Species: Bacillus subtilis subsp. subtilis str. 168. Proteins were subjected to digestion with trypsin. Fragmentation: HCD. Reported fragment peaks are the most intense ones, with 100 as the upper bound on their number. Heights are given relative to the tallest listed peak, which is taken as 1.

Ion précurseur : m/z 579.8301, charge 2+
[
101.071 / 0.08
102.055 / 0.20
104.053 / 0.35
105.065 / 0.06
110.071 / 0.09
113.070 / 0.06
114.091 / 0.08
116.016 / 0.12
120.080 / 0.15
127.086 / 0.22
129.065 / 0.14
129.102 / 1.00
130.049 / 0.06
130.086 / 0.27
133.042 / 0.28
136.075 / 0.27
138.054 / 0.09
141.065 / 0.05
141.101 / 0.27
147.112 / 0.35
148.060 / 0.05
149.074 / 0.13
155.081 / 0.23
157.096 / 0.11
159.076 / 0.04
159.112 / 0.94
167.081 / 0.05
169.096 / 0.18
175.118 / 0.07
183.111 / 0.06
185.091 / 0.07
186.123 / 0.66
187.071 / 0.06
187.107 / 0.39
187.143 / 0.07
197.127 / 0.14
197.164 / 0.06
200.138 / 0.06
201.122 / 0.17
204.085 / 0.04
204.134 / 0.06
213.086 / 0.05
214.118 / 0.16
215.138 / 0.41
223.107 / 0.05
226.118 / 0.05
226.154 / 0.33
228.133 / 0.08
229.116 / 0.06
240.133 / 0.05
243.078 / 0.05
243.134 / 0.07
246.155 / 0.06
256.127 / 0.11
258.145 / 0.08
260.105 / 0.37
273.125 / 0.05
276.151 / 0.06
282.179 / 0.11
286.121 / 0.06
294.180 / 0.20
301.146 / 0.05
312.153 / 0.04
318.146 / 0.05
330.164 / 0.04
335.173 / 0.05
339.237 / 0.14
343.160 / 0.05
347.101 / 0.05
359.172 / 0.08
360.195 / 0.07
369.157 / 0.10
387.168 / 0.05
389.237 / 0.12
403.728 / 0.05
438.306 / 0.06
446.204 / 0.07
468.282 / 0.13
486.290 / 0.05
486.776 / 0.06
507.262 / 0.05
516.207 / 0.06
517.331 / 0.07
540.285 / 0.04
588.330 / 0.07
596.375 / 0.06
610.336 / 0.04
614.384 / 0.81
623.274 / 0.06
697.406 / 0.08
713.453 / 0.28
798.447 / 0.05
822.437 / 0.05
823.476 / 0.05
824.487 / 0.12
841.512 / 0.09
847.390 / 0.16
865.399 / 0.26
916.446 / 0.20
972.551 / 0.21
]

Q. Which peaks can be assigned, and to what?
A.
147.11,y1
276.15,y2
389.24,y3
517.33,y4
614.38,y5
713.45,y6
841.51,y7
972.55,y8
486.78,y8^2
187.11,b2
318.15,b3
446.20,b4
129.10,y1-H2O
130.09,y1-NH3
258.15,y2-H2O
596.38,y5-H2O
824.49,y7-NH3
169.10,b2-H2O
159.11,a2
339.24,PKI internal
359.17,VMQ internal
438.31,VPKI internal
468.28,PKIE internal
101.07,immonium Q
102.06,immonium E
104.05,immonium M

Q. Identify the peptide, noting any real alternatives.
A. SVMQVPKIEK - 0.99